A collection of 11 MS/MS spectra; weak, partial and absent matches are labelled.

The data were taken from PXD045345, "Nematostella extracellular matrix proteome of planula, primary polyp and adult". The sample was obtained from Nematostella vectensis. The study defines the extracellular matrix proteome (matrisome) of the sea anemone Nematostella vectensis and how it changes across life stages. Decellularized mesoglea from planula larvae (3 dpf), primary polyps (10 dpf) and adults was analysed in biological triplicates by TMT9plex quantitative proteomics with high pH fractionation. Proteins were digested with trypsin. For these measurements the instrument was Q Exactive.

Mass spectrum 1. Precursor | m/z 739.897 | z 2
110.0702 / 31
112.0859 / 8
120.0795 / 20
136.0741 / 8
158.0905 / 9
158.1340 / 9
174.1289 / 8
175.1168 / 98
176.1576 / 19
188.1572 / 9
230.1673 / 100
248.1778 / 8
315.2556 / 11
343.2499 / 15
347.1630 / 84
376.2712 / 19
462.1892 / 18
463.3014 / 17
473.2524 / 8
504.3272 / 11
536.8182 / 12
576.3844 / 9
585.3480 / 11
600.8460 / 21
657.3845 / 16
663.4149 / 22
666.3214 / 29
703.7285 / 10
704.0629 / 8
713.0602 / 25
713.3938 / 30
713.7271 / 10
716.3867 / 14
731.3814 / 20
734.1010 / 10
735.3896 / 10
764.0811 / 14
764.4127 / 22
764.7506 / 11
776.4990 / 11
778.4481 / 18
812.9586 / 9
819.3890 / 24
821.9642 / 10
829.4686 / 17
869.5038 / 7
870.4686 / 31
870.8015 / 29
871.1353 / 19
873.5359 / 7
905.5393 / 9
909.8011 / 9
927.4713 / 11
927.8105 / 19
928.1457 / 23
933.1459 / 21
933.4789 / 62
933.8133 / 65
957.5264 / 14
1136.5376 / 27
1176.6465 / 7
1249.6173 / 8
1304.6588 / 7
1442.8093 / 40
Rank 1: [+229.1629]-INQMIQFAQ[+0.9840]R [good, 95%]
Modified residues: a TMT 6/10/11-plex tag on the N-terminus and deamidation on Q9
Theoretical neutral mass: 1477.7914 Da
From protein: Spectrin beta chain (NEMVEDRAFT_v1g165235, A7S1C0)
Order not fixed by the main ion series: N2-Q3, F7-Q9
Peak labels: 175.12 = y1, 1136.54 = y9, 343.25 = b1, 585.35 = b3, 716.39 = b4, 829.47 = b5, 957.53 = b6, 1304.66 = b9, 158.09 = y1-NH3, 315.26 = a1, 731.38 = prec-NH3++, 112.09 = imm. R-NH3, 120.08 = imm. F, 230.17 = whole tag

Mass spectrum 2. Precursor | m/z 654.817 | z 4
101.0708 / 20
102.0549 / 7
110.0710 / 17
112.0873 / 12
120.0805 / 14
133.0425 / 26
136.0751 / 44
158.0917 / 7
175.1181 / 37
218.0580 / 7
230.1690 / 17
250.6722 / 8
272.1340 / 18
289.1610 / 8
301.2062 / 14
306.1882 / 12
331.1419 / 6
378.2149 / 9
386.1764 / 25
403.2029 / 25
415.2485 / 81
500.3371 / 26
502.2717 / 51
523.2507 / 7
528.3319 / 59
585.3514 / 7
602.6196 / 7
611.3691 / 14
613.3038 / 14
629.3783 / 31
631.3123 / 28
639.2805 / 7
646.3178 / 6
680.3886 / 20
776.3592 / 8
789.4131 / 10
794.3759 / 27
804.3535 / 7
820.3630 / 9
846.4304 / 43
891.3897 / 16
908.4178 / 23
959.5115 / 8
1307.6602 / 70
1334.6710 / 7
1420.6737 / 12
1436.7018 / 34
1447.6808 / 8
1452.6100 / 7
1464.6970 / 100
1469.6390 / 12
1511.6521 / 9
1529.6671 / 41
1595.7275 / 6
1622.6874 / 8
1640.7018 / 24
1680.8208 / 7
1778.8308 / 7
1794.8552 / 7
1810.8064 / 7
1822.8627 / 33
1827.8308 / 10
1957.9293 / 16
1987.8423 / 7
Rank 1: [+229.1629]-ANITC[+57.0215]GLQPIEMLNYEVNNR with a potassium ion in place of a proton (+37.956 Da); the site is not settled [good, 90%]
From protein: Uncharacterized protein (NEMVEDRAFT_v1g221287, A7T2A4)
Peak labels: 175.12 = y1, 289.16 = y2, 403.20 = y3, 502.27 = y4, 631.31 = y5, 794.38 = y6, 908.42 = y7, 1529.67 = y12, 1827.83 = y15, 301.21 = b1, 415.25 = b2, 528.33 = b3, 629.38 = b4, 789.41 = b5, 846.43 = b6, 959.51 = b7, 1464.70 = b11, 1822.86 = b14, 158.09 = y1-NH3, 272.13 = y2-NH3, 386.18 = y3-NH3, 613.30 = y5-H2O, 776.36 = y6-H2O, 891.39 = y7-NH3, 1511.65 = y12-H2O, 1640.70 = y13-NH3, 820.36 = y13-H2O++, 1810.81 = y15-NH3, 611.37 = b4-H2O, 1447.68 = b11-NH3, 500.34 = a3, 1436.70 = a11, 218.06 = internal C[+57.0215]G, 331.14 = internal C[+57.0215]GL, 101.07 = imm. Q, 102.05 = imm. E, 112.09 = imm. R-NH3, 133.04 = imm. C(cam), 136.08 = imm. Y, 230.17 = whole tag

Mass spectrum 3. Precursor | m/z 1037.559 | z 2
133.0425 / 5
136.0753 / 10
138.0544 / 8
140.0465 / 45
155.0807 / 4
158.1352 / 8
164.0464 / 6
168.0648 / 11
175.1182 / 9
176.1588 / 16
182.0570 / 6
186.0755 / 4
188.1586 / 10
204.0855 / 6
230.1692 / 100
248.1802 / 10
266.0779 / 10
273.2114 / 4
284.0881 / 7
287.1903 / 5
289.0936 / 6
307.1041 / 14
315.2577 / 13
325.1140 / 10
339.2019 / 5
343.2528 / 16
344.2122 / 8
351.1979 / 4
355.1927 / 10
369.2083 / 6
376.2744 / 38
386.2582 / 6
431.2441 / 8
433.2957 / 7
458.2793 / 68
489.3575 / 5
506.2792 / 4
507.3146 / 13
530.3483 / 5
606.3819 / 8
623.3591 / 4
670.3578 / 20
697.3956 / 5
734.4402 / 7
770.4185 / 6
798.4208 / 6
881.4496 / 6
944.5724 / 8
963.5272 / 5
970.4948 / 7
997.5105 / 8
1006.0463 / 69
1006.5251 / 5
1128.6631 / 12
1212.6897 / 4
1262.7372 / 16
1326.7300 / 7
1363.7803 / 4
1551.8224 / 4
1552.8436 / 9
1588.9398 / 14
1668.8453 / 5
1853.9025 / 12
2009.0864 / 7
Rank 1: [+229.1629]-IDPDQM[+15.9949]PSPIQVMK[+229.1629] via the M+1 peak [firm, 99%]
Modified residues: a TMT 6/10/11-plex tag on the N-terminus, oxidation on M6 and a TMT 6/10/11-plex tag on K14
Theoretical neutral mass: 2072.1052 Da
From protein: Protein transport protein Sec24C (NEMVEDRAFT_v1g103120, A7S3D9)
Order not fixed by the main ion series: P3-D4, P7-S8, P9-I10
Peak labels: 376.27 = y1, 507.31 = y2, 606.38 = y3, 734.44 = y4, 944.57 = y6, 1128.66 = y8, 343.25 = b1, 458.28 = b2, 670.36 = b4, 798.42 = b5, 881.45 = b6-CH4SO, 315.26 = a1, 770.42 = a5, 339.20 = internal PIQ, 230.17 = whole tag

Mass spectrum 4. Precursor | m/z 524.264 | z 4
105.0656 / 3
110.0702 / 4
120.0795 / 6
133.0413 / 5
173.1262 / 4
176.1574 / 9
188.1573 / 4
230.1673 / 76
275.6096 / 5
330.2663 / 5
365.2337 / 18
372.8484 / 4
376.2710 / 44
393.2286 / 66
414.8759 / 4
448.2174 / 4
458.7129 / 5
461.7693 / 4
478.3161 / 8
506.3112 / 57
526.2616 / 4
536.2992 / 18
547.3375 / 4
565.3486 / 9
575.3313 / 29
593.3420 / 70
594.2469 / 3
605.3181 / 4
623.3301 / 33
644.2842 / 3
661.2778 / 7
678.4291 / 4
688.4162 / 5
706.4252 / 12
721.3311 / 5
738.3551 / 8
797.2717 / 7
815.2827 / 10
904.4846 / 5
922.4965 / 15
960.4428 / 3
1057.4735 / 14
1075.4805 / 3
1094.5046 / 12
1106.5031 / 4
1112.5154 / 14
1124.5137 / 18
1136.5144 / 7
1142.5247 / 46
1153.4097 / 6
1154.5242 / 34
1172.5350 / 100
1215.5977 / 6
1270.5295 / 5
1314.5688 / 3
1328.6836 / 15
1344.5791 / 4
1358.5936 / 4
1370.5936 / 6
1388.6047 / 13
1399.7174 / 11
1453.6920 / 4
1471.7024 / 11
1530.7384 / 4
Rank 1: no peptide assigned

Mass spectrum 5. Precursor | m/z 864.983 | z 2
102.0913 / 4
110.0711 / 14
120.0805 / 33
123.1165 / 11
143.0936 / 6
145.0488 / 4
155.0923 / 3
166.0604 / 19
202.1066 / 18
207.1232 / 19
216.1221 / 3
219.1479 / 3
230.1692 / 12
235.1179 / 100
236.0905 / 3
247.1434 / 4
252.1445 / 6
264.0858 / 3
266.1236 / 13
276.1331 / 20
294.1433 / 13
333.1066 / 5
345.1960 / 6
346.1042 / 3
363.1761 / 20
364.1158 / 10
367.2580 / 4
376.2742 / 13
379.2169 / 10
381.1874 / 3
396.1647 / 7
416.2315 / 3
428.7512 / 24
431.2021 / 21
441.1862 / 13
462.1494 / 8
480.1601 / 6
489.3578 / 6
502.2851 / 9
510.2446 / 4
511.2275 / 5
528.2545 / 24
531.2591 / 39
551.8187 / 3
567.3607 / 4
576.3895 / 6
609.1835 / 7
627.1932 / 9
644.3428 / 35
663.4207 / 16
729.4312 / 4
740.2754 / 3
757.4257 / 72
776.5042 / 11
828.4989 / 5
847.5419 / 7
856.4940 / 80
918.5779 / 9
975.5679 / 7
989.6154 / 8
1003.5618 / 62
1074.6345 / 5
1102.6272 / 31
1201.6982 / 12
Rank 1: [+229.1629]-DADILVFVVPHQF [firm, 99%]
Modified residues: a TMT 6/10/11-plex tag on the N-terminus
Theoretical neutral mass: 1727.9449 Da
From protein: Glycerol-3-phosphate dehydrogenase [NAD(+)] (NEMVEDRAFT_v1g211642, A7SFV6)
Cleavage: one end was not made by the enzyme
Order not fixed by the main ion series: Q12-F13
Peak labels: 294.14 = y2, 431.20 = y3, 528.25 = y4, 345.20 = b1, 416.23 = b2, 531.26 = b3, 644.34 = b4, 757.43 = b5, 856.49 = b6, 1003.56 = b7, 1102.63 = b8, 1201.70 = b9, 276.13 = y2-H2O, 510.24 = y4-H2O, 511.23 = y4-NH3, 729.43 = a5, 828.50 = a6, 975.57 = a7, 1074.63 = a8, 207.12 = internal PH-CO, 219.15 = internal VF-CO, 235.12 = internal PH, 247.14 = internal VF, 266.12 = internal HQ, 363.18 = internal PHQ, 110.07 = imm. H, 120.08 = imm. F, 230.17 = whole tag

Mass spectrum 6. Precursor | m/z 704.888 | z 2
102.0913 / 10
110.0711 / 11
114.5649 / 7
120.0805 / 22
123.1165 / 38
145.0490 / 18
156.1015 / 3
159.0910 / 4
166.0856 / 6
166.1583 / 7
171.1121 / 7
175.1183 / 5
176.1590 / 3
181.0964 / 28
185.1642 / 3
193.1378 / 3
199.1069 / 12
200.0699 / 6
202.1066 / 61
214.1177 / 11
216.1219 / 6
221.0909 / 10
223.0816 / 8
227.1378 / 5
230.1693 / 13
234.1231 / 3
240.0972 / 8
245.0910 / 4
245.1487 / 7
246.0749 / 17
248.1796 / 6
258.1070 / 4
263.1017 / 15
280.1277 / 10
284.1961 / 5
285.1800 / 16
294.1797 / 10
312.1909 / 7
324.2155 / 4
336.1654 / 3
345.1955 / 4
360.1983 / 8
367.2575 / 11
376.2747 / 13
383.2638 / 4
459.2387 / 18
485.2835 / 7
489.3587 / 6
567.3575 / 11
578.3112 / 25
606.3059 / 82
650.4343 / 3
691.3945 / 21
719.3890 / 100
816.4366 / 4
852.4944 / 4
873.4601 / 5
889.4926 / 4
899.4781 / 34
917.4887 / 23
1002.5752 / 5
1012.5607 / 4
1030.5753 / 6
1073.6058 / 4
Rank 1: [+229.1629]-DNFIPTIVNF [firm, 99%]
Modified residues: a TMT 6/10/11-plex tag on the N-terminus
Theoretical neutral mass: 1407.7601 Da
Cleavage: one end was not made by the enzyme
Order not fixed by the main ion series: none
Peak labels: 166.09 = y1, 280.13 = y2, 345.20 = b1, 459.24 = b2, 606.31 = b3, 719.39 = b4, 816.44 = b5, 917.49 = b6, 1030.58 = b7, 263.10 = y2-NH3, 899.48 = b6-H2O, 1012.56 = b7-H2O, 578.31 = a3, 691.39 = a4, 889.49 = a6, 1002.58 = a7, 171.11 = internal PT-CO, 181.10 = internal PT-H2O, 199.11 = internal PT, 214.12 = internal VN, 294.18 = internal IPT-H2O, 312.19 = internal IPT, 120.08 = imm. F, 230.17 = whole tag

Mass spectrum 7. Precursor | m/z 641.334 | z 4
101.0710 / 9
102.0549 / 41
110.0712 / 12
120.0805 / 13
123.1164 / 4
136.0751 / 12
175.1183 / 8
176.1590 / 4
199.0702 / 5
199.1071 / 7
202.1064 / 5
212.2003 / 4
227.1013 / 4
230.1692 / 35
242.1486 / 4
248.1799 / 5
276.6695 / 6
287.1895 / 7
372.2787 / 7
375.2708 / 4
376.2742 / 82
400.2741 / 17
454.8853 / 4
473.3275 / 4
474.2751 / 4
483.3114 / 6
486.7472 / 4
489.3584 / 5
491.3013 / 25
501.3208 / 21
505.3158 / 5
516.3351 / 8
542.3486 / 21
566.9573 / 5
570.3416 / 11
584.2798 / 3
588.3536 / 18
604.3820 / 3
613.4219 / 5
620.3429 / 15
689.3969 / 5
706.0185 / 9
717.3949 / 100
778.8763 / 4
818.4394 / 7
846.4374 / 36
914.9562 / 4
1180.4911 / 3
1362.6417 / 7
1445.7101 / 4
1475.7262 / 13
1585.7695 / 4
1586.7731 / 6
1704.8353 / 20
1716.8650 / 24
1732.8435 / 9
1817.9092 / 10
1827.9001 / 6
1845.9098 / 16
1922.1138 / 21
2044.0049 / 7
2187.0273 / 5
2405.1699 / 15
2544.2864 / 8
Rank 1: unidentified

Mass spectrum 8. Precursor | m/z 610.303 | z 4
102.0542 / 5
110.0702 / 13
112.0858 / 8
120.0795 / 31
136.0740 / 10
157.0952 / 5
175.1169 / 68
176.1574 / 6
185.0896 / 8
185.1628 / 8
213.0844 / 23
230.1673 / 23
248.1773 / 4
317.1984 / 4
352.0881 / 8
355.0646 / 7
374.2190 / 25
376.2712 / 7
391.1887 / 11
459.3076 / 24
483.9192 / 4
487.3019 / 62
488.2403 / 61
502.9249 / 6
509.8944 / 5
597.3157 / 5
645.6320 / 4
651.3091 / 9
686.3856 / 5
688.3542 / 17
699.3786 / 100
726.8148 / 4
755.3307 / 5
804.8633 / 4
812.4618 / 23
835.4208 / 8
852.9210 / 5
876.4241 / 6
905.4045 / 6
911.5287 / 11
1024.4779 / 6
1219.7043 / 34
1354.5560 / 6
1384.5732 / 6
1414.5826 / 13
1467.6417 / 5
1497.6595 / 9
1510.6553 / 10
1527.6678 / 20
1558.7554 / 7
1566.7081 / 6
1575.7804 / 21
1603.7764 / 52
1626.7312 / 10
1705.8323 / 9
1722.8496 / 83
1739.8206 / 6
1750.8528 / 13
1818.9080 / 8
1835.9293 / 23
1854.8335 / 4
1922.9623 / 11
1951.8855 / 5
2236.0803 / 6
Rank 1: none found

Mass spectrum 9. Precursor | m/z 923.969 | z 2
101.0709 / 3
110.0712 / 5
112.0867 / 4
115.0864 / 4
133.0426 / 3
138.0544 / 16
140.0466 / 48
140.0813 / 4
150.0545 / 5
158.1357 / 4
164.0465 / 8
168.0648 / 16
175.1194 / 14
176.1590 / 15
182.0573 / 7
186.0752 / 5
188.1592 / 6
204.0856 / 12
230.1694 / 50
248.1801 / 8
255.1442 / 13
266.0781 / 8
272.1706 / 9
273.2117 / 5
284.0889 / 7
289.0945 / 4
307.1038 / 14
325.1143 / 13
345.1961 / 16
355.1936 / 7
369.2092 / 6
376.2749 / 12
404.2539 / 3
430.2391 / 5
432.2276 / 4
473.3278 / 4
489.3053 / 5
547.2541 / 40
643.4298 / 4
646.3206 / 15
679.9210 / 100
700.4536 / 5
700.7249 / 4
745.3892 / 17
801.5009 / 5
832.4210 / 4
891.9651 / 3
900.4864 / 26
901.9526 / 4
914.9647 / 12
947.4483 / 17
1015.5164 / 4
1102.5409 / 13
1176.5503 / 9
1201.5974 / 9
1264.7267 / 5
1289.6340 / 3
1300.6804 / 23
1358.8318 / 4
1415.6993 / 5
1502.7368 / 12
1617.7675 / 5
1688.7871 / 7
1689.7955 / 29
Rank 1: [+229.1629]-DSDVVSDTQLQSAPR [fair, 75%]; else other [speculative, 25%]
Peak labels: 175.12 = y1, 272.17 = y2, 430.24 = y4, 900.49 = y8, 1015.52 = y9, 1102.54 = y10, 1300.68 = y12, 1415.70 = y13, 1502.74 = y14, 345.20 = b1, 432.23 = b2, 547.25 = b3, 646.32 = b4, 745.39 = b5, 832.42 = b6, 947.45 = b7, 1176.55 = b9, 1289.63 = b10, 255.14 = y2-NH3, 914.96 = prec-H2O++, 101.07 = imm. Q, 112.09 = imm. R-NH3, 230.17 = whole tag

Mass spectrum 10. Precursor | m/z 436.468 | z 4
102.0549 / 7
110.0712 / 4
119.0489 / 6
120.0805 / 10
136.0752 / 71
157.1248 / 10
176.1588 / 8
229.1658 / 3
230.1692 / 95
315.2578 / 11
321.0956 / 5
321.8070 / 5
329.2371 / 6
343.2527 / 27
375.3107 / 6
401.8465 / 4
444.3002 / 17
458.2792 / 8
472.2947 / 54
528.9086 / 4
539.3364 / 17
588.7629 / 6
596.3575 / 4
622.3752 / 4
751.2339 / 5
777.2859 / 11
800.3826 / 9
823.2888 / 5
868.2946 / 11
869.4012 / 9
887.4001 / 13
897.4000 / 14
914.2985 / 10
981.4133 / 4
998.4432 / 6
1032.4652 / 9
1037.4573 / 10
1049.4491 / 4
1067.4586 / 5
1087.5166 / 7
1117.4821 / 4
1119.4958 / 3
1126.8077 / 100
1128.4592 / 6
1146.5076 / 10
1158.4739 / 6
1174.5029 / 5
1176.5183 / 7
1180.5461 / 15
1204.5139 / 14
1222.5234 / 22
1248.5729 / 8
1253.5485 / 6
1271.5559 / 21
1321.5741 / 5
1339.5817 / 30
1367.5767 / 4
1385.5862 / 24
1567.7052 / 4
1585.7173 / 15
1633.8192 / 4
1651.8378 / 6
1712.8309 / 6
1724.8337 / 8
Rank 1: no confident match

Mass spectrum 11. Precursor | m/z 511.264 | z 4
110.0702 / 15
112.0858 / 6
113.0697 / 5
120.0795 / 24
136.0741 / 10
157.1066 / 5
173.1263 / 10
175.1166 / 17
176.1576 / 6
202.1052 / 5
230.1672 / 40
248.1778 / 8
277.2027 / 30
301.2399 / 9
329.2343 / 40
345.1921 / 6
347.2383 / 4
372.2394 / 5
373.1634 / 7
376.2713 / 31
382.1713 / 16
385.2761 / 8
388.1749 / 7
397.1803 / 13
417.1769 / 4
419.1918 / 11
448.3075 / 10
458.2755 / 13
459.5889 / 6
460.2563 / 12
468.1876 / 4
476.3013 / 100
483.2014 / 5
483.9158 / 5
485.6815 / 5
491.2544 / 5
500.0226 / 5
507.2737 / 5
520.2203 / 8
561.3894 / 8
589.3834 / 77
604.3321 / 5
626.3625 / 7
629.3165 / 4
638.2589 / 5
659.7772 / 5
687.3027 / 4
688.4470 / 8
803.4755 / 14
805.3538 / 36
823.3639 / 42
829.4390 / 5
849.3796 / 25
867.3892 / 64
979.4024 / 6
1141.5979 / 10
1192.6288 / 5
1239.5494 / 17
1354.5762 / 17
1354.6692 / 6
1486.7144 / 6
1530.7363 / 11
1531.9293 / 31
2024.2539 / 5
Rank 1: [+229.1629]-VFLVDSIGDPQLQTSR, carrying a calcium ion in place of two protons (+37.947 Da) at an undetermined site [good, 90%]
From protein: Macrophage mannose receptor 1-like (NEMVEDRAFT_v1g196785, A7RGD7)
Peak labels: 175.12 = y1, 491.25 = y4, 604.33 = y5, 829.44 = y7, 520.22 = y9++, 1239.55 = y11, 1354.58 = y12, 329.23 = b1, 476.30 = b2, 589.38 = b3, 688.45 = b4, 803.48 = b5, 157.11 = y1-H2O, 483.20 = y8-NH3++, 301.24 = a1, 448.31 = a2, 561.39 = a3, 112.09 = imm. R-NH3, 120.08 = imm. F, 230.17 = whole tag